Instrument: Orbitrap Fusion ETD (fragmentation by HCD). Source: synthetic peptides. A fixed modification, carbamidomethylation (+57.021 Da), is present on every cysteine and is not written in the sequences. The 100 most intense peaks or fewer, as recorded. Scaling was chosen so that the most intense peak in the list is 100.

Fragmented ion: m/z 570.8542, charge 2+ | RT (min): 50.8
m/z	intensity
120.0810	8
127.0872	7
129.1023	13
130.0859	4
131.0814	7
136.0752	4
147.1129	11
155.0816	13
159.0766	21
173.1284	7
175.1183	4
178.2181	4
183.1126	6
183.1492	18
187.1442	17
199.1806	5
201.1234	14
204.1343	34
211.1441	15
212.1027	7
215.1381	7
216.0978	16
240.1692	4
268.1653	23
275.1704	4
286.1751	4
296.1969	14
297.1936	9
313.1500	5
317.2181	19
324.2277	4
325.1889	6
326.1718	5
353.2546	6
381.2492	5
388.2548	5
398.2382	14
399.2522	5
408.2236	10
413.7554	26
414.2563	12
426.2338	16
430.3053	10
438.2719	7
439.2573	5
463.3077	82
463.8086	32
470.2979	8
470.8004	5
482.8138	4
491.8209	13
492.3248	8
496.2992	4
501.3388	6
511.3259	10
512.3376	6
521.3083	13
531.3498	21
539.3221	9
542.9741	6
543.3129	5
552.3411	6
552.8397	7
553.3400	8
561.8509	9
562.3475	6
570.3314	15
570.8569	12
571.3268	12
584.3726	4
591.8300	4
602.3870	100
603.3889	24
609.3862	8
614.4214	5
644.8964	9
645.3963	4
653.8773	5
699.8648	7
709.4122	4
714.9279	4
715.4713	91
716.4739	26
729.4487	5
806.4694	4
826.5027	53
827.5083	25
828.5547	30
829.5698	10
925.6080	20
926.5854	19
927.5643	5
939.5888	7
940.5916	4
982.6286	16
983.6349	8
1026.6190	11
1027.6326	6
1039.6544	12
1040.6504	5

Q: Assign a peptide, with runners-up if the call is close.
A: GGPLLTATLLGK
Chance of being right: 0.99

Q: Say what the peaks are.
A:
129.1023 y1-H2O
130.0859 y1-NH3
147.1129 y1
204.1343 y2
212.1027 b3
268.1653 int(GPL)
286.1751 int(LTA)
297.1936 a4
317.2181 y3
324.2277 int(PLL)
325.1889 b4
381.2492 int(GPLL)
430.3053 y4
438.2719 b5
511.3259 a6
512.3376 a6 iso1
521.3083 b6-H2O
531.3498 y5
539.3221 b6
561.8509 parent-H2O^2+
562.3475 parent-H2O^2+ iso1
570.8569 parent^2+
584.3726 y6-H2O
602.3870 y6
603.3889 y6 iso1
806.4694 b9-H2O

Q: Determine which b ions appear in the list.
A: b3, b4, b5 and b6.